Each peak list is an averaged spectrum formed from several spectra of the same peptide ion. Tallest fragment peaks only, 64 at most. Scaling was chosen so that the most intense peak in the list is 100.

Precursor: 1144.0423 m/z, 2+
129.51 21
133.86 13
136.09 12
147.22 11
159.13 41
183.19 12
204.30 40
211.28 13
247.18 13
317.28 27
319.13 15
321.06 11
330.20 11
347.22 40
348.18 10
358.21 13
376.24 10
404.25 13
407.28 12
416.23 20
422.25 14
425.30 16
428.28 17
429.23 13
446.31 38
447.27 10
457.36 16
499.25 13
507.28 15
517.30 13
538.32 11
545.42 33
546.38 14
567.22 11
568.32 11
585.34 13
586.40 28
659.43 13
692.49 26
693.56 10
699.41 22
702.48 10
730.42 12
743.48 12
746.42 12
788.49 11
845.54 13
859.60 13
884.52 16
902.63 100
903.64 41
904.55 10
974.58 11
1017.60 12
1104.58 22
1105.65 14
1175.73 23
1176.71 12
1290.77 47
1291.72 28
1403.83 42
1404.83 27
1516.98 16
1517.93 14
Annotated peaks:
m/z 147.22: y1
m/z 204.30: y2
m/z 317.28: y3
m/z 446.31: y4
m/z 545.42: y5
m/z 692.49: y6
m/z 902.63: y8
m/z 1017.60: y9
m/z 1104.58: y10
m/z 1175.73: y11
m/z 1290.77: y12
m/z 1403.83: y13
m/z 702.48: y13²⁺
m/z 1516.98: y14
m/z 347.22: b2
m/z 507.28: b3
m/z 884.52: b6
m/z 428.28: y4-H2O
m/z 788.49: y7-NH3
m/z 319.13: a2
m/z 136.09: Imm-Y
m/z 447.27: y4 iso1
m/z 546.38: y5 iso1
m/z 693.56: y6 iso1
m/z 903.64: y8 iso1
m/z 1105.65: y10 iso1
m/z 1176.71: y11 iso1
m/z 1291.72: y12 iso1
m/z 1404.83: y13 iso1
m/z 1517.93: y14 iso1
Best match: WC(+57.02)C(+57.02)TYLLDASDPLFVEIGK
Match confidence: 99%
Mods: carbamidomethylation on C2 and carbamidomethylation on C3; Elemental formula: C104H155N23O31S2; Monoisotopic mass: 2286.0701 Da; Matched intensity: 60%; Bond coverage: 15 of 18

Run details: Sample: Zea mays. How were the ions fragmented? By HCD. The fragment scans are low resolution (about ±0.5 m/z).